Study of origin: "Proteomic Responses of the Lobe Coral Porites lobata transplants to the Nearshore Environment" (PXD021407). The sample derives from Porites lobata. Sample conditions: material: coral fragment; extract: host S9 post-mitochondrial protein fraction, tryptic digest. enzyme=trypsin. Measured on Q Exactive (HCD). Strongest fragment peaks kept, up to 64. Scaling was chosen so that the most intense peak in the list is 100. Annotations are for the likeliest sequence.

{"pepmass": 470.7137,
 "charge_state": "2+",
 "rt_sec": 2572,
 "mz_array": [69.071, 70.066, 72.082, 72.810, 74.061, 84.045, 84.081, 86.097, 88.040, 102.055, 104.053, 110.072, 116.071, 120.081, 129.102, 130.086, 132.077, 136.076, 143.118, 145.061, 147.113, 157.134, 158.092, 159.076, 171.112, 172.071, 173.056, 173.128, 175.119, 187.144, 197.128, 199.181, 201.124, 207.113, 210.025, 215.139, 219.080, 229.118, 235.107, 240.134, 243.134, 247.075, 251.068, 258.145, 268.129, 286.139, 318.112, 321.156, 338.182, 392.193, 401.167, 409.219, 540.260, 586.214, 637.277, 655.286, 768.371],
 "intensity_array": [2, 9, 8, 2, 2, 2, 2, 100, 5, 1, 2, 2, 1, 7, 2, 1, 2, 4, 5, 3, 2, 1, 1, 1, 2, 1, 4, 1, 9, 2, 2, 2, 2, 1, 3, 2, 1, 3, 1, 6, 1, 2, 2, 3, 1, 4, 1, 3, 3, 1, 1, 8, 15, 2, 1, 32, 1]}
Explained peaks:
175.119 y1 +R
338.182 y2 +Y
409.219 y3 +A
540.260 y4 +M
655.286 y5 +D
768.371 y6 +I
173.056 b2 +DG
286.139 b3 +I
401.167 b4 +D
158.092 y1-NH3
321.156 y2-NH3
392.193 y3-NH3
637.277 y5-H2O
268.129 b3-H2O
88.040 a1
145.061 a2
258.145 a3
143.118 internal GI-CO
171.112 internal GI
201.124 internal ID-CO
207.113 internal AY-CO
219.080 internal DM-CO
229.118 internal ID
235.107 internal AY
247.075 internal DM
318.112 internal DMA
86.097 Imm-L/I
104.053 Imm-M
136.076 Imm-Y
Likeliest peptide: DGIDMAYR 99%
Modified residues: none
Chemical formula: C39H61N11O14S
Error: +0.9 ppm
Cleavages seen: 6 of 7
Source protein: Alanine--tRNA ligase (PLOB_00031573, A0ABN8P182)
Position in protein: 322-329